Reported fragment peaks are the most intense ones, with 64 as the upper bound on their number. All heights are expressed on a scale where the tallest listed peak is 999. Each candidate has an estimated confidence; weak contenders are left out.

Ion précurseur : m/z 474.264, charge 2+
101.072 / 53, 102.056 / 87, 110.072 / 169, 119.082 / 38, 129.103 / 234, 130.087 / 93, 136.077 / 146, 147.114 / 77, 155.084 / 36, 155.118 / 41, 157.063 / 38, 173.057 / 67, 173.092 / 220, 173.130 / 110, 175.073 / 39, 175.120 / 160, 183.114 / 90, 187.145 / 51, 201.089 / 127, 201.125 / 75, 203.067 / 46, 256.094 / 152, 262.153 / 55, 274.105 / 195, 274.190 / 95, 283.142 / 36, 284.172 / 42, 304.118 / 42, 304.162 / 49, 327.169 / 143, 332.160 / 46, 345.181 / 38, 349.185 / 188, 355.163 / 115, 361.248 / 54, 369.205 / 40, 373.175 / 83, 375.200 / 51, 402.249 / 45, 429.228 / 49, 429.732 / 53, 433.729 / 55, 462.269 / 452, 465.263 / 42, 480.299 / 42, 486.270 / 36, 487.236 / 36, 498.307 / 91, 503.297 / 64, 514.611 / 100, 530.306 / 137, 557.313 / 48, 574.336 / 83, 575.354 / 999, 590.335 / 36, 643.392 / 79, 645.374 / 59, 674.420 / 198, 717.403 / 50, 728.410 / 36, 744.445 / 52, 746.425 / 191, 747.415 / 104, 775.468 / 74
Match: GDTVILSSR
Match probability: 99%
PTMs: none | Explained intensity: 48% | Cleavages seen: 7 of 8 | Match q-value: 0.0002
Fragment assignments: int SS-18 157.063; b_2 173.057; int TV-28 173.130; int SS 175.073; y_1 175.120; int TV-18 183.114; int TV 201.125; b_3-18 256.094; y_2 262.153; b_3 274.105; y_3-17 332.160; a_4 345.181; y_3 349.185; b_4-18 355.163; b_4 373.175; y_4 462.269; p-18(2+) 465.263; y_5 575.354; y_6 674.420; y_7 775.468
Likely co-fragmented peptide: SDTLQNLR [z=2] - b_2 203.067; b_3 304.118; y_3 402.249; y_4 530.306; y_5 643.392; y_6 744.445

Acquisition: Conditions of this sample: material: cells; genotype: wild type; treatment: electron donor: ethanol; dose: 20 mM; medium: sulfate basal medium with cobalt and vitamin B12; time: mid-exponential phase. Proteolysis was carried out with trypsin. Data were collected with HCD fragmentation on Orbitrap Exploris 480.